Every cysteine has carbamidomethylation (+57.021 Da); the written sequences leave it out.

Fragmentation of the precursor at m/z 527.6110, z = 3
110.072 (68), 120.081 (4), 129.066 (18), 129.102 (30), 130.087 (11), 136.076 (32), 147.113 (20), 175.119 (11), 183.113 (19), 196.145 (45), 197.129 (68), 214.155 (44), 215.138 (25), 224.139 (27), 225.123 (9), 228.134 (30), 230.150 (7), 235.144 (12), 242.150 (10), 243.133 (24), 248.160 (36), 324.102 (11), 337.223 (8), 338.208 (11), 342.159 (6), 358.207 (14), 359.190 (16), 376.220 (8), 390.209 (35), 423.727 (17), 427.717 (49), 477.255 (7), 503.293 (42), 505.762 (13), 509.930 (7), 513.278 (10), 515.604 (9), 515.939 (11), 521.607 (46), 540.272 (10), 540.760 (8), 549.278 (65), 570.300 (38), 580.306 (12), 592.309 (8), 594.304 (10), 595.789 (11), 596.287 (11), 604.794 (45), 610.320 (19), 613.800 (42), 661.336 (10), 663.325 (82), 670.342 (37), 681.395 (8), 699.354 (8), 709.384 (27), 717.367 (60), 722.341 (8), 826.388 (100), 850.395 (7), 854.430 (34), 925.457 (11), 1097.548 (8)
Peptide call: QLLESGVHFGHQTK (99%)
PTMs: none
Elemental formula: C70H109N21O21
Calculated mass: 1579.8107 Da
Precursor mass error: +0.3 ppm
Explained intensity: 61%
Bonds covered: 12 of 13
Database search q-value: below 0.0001
From protein: Small ribosomal subunit protein uS2 (rpsB, Q0RDQ4)
Location: 8-21
Measured neutral mass: 1579.811 Da
Order taken from the database: Q1-L2
Annotation: H immonium (110.072), F immonium (120.081), y1-H2O (129.102), y1-NH3 (130.087), y1 (147.113), a2 (214.155), int. LE-CO (215.138), b2-H2O (224.139), b2-NH3 (225.123), y2-H2O (230.150), b2 (242.150), int. LE (243.133), y2 (248.160), b3-H2O (337.223), b3-NH3 (338.208), int. HFG (342.159), y3-H2O (358.207), y6^2+ (359.190), y3 (376.220), b8-H2O^2+ (423.727), y7^2+ (427.717), y8^2+ (477.255), y9^2+ (505.762), y4 (513.278), precursor-H2O^3+ (521.607), y10-H2O^2+ (540.272), y10-NH3^2+ (540.760), y10^2+ (549.278), y5 (570.300), b11-H2O^2+ (594.304), y11-H2O^2+ (604.794), b6-H2O (610.320), y11^2+ (613.800), y12-H2O^2+ (661.336), y12^2+ (670.342), y6-H2O (699.354), b7-H2O (709.384), y6 (717.367), y7 (854.430), y10 (1097.548)

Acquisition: organism=Frankia alni ACN14a. The sample: strain: ACN14a. The protease here was trypsin. Instrument used: Q Exactive.